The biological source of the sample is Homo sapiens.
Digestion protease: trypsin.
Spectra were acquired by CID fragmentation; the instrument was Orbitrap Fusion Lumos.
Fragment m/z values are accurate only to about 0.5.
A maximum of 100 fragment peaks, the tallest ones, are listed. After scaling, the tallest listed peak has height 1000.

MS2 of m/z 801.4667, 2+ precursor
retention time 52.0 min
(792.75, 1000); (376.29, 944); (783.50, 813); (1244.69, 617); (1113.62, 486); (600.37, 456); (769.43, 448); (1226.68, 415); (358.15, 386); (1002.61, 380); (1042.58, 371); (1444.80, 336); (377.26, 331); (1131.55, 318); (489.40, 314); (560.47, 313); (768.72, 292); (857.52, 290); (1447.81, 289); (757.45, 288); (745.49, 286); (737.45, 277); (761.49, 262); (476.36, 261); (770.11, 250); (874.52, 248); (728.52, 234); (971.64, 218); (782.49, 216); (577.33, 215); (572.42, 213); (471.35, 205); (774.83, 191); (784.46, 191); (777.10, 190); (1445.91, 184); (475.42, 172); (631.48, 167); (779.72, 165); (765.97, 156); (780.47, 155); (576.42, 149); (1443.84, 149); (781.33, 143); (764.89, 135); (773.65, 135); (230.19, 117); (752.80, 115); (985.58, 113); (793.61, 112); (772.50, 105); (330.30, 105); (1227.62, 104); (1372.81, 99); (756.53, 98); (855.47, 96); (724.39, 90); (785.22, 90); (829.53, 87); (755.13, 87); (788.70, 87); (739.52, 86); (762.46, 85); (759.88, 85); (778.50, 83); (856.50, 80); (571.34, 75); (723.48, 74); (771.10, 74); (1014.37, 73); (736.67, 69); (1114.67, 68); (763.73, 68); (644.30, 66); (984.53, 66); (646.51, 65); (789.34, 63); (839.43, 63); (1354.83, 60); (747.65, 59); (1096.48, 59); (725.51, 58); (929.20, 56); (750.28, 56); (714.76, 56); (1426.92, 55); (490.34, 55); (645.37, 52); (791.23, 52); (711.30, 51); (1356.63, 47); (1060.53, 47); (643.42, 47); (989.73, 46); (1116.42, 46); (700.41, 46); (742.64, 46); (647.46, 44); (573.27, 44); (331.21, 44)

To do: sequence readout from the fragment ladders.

Charge 2+ and m/z 801.4667 put the neutral mass of the precursor at 1600.919 Da.

Stepping through the y ions from the C-terminus, beginning from water plus a proton (19.018):
y1 376.29: +357.27 = K(+229.16)
y2 489.40: +113.11 = L/I
y3 560.47: +71.07 = A
y4 631.48: +71.01 = A
y5 745.49: +114.01 = N
y6 874.52: +129.03 = E
y7 1002.61: +128.09 = Q
y8 1131.55: +128.94 = E
y9 1244.69: +113.14 = L/I
Delta (MH+ - last y): 357.24 = Q with the terminal +229.16

The b ladder begins at 1.007 (a proton) and is read from the N-terminus:
b1 358.15: +357.14 = Q with the terminal +229.16
b2 471.35: +113.20 = L/I
b3 600.37: +129.02 = E
b5 857.52: +257.15 = a mass that would fit A + W, or C(+57.02) + P, or E + Q, or R + T
b6 971.64: +114.12 = N
b7 1042.58: +70.94 = A
b8 1113.62: +71.04 = A
b9 1226.68: +113.06 = L/I
Mass difference, last b ion to MH+ minus H2O: 357.24 = K(+229.16)

The matching sequence is (+229.16)-QLEQENAALK(+229.16), which has a calculated mass of 1600.919 Da. The mass differences alone cannot distinguish L from I.

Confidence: 0.99
Fragment matches: 376.29 y1, 489.40 y2, 560.47 y3, 631.48 y4, 745.49 y5, 874.52 y6, 1002.61 y7, 1131.55 y8, 1244.69 y9, 358.15 b1, 471.35 b2, 600.37 b3, 857.52 b5, 971.64 b6, 1042.58 b7, 1113.62 b8, 1226.68 b9, 984.53 y7-18, 985.58 y7-17, 711.30 b4-17, 839.43 b5-18, 1096.48 b8-17, 330.30 a1, 572.42 a3, 700.41 a4, 829.53 a5, 728.52 b4 or y5-17, 792.75 parent-18^2, 377.26 y1 iso1, 490.34 y2 iso1, 1227.62 b9 iso1